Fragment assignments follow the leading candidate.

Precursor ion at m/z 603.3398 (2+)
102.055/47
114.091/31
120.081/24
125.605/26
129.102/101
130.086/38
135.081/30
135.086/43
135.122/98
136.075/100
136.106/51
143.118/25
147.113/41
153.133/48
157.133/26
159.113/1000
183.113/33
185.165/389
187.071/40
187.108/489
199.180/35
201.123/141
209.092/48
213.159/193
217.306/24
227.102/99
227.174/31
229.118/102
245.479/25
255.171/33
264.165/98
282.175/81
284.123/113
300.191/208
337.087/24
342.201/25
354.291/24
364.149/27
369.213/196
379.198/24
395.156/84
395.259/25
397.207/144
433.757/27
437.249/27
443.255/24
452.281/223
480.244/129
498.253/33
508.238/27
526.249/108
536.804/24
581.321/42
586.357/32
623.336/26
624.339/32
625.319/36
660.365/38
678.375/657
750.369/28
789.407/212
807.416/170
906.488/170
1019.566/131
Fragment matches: 153.133 y1+, 282.175 y2+, 395.259 y3+, 452.281 y4+, 581.321 y5+, 678.375 y6+, 807.416 y7+, 906.488 y8+, 1019.566 y9+, 187.108 b2+, 300.191 b3+, 135.122 y1-H2O+, 136.106 y1-NH3+, 264.165 y2-H2O+, 660.365 y6-H2O+, 789.407 y7-H2O+, 159.113 a2+, 185.165 int(VI-CO), 187.071 int(EG), 201.123 int(VE-CO), 209.092 int(EP-H2O), 213.159 int(VI), 227.102 int(EP), 229.118 int(VE), 284.123 int(PEG), 342.201 int(IVE), 397.207 int(PEGI), 526.249 int(PEGIE), 102.055 imm(E)
ID: SVIVEPEGIEK[Label:13C(6)] - 99%
PTMs: a heavy SILAC label on K11
Error: +0.3 ppm
Matched intensity: 78%
Precursor neutral mass: 1204.665 Da
Order not shown by the fragments: S1-V2

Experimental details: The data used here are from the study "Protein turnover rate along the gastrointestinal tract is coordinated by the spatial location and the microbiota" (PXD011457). The sample derives from Mus musculus. Experimental condition: treatment: germ-free. Protease: trypsin. Fragmented by HCD.